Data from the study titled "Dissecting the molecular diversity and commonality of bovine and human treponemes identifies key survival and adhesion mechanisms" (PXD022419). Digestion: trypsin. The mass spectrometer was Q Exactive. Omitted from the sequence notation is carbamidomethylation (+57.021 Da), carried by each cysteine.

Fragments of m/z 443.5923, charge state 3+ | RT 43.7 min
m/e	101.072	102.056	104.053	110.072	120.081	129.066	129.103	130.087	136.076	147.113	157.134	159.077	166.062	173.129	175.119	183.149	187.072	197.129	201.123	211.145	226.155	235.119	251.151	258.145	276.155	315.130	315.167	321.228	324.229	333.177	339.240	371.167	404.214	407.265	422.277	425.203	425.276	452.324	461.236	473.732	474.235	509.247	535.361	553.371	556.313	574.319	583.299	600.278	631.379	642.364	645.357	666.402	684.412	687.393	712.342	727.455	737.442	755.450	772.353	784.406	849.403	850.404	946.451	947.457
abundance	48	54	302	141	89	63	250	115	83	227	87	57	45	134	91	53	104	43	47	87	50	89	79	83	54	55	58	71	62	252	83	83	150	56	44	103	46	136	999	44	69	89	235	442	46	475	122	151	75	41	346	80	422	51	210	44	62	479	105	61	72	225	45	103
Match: KPLLTMALGAGEK [confident]
Formula: C59H105N15O17S | Monoisotopic mass: 1327.7534 Da | Intensity explained: 69% | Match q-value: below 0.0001 | Precursor neutral mass: 1327.755 Da
Ions assigned: 461.236 -> y5 | 755.450 -> b7 | 574.319 -> y6 | 553.371 -> b5 | 684.412 -> b6 | 645.357 -> y7 | 104.053 -> immonium M | 333.177 -> y3 | 129.103 -> y1-H2O | 535.361 -> b5-H2O | 147.113 -> y1 | 404.214 -> y4 | 452.324 -> b4 | 130.087 -> y1-NH3 | 187.072 -> internal-GE | 211.145 -> internal-PL | 339.240 -> b3 | 258.145 -> y2-H2O | 666.402 -> b6-H2O | 321.228 -> b3-H2O | 129.066 -> internal-GA | 324.229 -> internal-PLL | 737.442 -> b7-H2O | 315.167 -> y3-H2O | 159.077 -> internal-GE-CO | 315.130 -> internal-GAGE | 276.155 -> y2 | 102.056 -> immonium E | 183.149 -> internal-PL-CO | 226.155 -> b2 | 101.072 -> internal-GA-CO | 556.313 -> y6-H2O | 425.276 -> internal-PLLT | 727.455 -> a7